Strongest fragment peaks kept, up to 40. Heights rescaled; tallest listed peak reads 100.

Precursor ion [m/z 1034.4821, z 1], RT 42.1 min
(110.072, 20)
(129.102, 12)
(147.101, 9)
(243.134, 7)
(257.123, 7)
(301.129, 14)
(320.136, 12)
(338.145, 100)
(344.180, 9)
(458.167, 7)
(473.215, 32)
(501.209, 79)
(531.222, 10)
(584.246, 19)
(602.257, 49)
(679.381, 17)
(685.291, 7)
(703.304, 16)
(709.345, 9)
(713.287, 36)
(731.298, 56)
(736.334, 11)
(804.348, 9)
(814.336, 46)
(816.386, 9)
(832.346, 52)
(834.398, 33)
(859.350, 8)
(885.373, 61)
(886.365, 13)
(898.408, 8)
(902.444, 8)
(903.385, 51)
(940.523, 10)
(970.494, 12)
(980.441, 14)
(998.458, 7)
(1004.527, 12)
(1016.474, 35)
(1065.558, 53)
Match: LEQQGM(+15.99)EAL, 95%
PTMs: oxidation on M6; Intensity explained: 29%; Bond coverage: 4 of 8; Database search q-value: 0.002; Neutral mass: 1033.475 Da; Residues the ladder does not order: L1-E2, Q3-M6
Fragment annotation:
243.134,b2
685.291,b6-18
703.304,b6
814.336,b7-18
832.346,b7
885.373,b8-18
886.365,b8-17
903.385,b8
1016.474,parent-18
Looks chimeric with: AEHYTETAL [z=1] - b3 338.145, b4 501.209, b5 602.257, b6 731.298, y7 834.398

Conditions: In terms of species, the sample is from Homo sapiens. Conditions of this sample: strain: HMy2.C1R transfected with HLA-B*40:02; material: B lymphoblastoid cells; extract: HLA class I-bound peptides (W6/32 immunoaffinity, acid elution). The samples were not digested with a protease. Fragmentation: HCD; instrument: Q Exactive.